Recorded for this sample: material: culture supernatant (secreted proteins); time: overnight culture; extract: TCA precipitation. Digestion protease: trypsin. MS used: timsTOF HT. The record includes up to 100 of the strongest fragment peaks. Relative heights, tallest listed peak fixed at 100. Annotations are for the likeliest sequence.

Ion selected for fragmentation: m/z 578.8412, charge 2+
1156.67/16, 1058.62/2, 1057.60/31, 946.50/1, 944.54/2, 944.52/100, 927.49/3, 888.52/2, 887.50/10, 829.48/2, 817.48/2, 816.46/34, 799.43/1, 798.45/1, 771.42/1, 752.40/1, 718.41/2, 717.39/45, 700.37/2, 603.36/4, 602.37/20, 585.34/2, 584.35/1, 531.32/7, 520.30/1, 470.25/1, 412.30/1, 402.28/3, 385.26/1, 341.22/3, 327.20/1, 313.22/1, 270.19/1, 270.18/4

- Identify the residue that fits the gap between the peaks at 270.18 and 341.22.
  The gap comes to 71.04. The residue that fits is alanine (A), residue mass 71.04.

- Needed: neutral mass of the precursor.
  1155.668 Da, where the mass equals 2 times (m/z − 1.00728).

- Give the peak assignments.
  b3 270.18; a4 313.22; b4 341.22; y3-NH3 385.26; y3 402.28; y10-H2O 2+ 520.30; y4 531.32; y5-H2O 584.35; y5-NH3 585.34; y5 602.37; y6-NH3 700.37; y6 717.39; y7-H2O 798.45; y7-NH3 799.43; y7 816.46; y8 887.50; y9-NH3 927.49; y9 944.52; y10 1057.60; p 1156.67

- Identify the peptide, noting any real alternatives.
  VLGAVDAEKVR (prob. 99%)

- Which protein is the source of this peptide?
  GMP synthase [glutamine-hydrolyzing] (guaA, A0A3M7LCH9), residues 396 to 406.

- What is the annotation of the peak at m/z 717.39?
  m/z 717.39 corresponds to y6, i.e. the last 6 residues (DAEKVR), charge 1+.

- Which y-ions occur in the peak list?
  y3, y4, y5, y6, y7, y8, y9 and y10.